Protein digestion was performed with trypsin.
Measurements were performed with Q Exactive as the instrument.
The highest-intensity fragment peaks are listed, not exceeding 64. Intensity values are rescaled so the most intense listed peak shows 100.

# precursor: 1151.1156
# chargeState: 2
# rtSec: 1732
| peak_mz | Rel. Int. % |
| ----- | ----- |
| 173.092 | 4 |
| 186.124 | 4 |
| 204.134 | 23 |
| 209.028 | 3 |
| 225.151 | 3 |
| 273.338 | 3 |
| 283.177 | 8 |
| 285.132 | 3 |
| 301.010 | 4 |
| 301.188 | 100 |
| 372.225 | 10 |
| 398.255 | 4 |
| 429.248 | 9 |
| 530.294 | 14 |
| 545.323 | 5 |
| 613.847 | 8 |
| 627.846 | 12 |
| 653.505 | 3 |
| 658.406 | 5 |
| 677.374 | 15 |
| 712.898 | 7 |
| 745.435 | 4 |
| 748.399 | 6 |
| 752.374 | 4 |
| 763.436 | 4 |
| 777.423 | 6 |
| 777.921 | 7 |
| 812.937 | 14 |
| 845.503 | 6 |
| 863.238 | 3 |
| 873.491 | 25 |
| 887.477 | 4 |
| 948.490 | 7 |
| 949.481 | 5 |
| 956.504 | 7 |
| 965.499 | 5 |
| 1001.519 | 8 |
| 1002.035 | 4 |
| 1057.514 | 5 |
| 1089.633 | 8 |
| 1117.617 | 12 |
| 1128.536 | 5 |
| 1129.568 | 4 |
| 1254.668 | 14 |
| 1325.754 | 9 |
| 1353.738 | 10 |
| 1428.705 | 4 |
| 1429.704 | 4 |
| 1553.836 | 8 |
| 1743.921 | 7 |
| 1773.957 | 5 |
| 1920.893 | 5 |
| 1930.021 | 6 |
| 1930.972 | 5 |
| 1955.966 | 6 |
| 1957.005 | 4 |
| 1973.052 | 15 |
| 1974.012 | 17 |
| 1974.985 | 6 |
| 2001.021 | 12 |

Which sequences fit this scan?
IQRFLSQPFHVAEAFTGAPGK - very strong

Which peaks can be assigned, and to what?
{"y2": 204.13, "y3": 301.19, "y4": 372.23, "y5": 429.25, "y6": 530.29, "y7": 677.37, "y8": 748.40, "y10": 948.49, "y14": 1428.71, "b3": 398.26, "b4": 545.32, "b5": 658.41, "b6": 745.44, "b7": 873.49, "b9": 1117.62, "b10": 1254.67, "b10^2+": 627.85, "b11": 1353.74, "b12^2+": 712.90, "b13": 1553.84, "b13^2+": 777.42, "b14^2+": 812.94, "b17": 1930.02, "b17^2+": 965.50, "b18": 2001.02, "y2-H2O": 186.12, "y3-H2O": 283.18, "b17-H2O^2+": 956.50, "a7": 845.50, "a11": 1325.75, "a18": 1973.05, "b13^2+ isotope": 777.92, "y14 isotope": 1429.70}